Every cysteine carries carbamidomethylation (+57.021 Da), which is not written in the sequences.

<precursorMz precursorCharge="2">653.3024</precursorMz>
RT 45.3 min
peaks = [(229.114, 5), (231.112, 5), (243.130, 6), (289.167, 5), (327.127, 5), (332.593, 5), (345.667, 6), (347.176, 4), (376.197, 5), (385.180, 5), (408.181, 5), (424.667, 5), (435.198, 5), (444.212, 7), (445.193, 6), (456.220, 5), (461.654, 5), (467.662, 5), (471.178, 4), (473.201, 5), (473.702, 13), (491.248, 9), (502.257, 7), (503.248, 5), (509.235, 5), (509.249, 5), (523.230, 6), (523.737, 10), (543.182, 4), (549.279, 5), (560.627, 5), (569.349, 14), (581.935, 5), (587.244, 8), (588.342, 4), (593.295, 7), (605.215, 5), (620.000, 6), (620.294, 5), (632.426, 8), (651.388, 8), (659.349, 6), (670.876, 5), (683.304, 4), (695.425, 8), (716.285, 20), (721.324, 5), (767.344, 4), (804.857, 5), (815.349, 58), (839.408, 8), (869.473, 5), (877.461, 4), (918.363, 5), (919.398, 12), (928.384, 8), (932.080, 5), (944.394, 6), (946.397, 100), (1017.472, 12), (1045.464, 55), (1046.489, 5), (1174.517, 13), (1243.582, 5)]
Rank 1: EERGDEVMVEL (very high, 99%)
Chemical formula: C53H88N14O22S
Precursor mass error: -1.2 ppm
Protein match: Myosin-10 (MYH10, P35580)
Neutral mass: 1304.590 Da
Cleavage: one end was not made by the enzyme
Order not fixed by the main ion series: E1-D5
Matched peaks:
* 243.130 = y2-H2O
* 408.181 = b7++
* 473.702 = b8++
* 491.248 = y4
* 523.230 = b9++
* 587.244 = b5
* 716.285 = b6
* 815.349 = b7
* 928.384 = b8-H2O
* 946.397 = b8
* 1017.472 = a9
* 1045.464 = b9
* 1174.517 = b10

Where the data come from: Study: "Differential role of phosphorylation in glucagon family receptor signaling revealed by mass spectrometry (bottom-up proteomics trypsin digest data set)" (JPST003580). The sample analysed here came from Homo sapiens. The sample: strain: FreeStyle 293-F; material: cells; treatment: glucagon (1-29); dose: 1 µM; time: 10 min. Proteins were cut into peptides with trypsin.